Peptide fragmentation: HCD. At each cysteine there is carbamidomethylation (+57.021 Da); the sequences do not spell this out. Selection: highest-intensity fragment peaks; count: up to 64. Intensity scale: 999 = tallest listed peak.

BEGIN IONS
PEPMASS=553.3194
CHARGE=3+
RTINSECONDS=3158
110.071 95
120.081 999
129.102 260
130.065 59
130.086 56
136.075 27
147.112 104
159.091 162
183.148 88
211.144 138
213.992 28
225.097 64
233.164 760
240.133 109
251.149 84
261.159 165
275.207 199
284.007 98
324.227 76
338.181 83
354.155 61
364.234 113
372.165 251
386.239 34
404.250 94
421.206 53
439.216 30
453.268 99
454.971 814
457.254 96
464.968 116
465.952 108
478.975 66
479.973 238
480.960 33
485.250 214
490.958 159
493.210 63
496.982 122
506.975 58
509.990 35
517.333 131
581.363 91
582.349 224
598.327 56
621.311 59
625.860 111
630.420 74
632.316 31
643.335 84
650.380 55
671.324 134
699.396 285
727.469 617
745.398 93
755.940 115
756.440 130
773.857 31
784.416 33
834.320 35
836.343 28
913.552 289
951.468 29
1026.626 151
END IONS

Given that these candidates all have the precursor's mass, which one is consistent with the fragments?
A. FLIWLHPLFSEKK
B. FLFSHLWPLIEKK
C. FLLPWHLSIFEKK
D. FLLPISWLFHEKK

Selected: B, FLFSHLWPLIEKK. A count of matched b and y ions gives 6 for A, 16 for B, 6 for C and 6 for D.

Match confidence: near certain, 99%
Marked peaks:
  147.112 y1 +K
  275.207 y2 +K
  404.250 y3 +E
  517.333 y4 +I
  630.420 y5 +L
  727.469 y6 +P
  364.234 y6(2+)
  913.552 y7 +W
  1026.626 y8 +L
  582.349 y9(2+) +H
  625.860 y10(2+) +S
  699.396 y11(2+) +F
  755.940 y12(2+) +L
  261.159 b2 +FL
  632.316 b5 +FSH
  745.398 b6 +L
  129.102 y1-H2O
  130.086 y1-NH3
  386.239 y3-H2O
  233.164 a2
  183.148 internal PL-CO
  211.144 internal PL
  225.097 internal SH
  251.149 internal HL
  324.227 internal PLI
  338.181 internal SHL
  354.155 internal FSH-H2O
  372.165 internal FSH
  453.268 internal PLIE
  485.250 internal LFSH
  581.363 internal PLIEK
  110.071 imm(H)
  120.081 imm(F)
  159.091 imm(W)
  756.440 y12(2+) isotope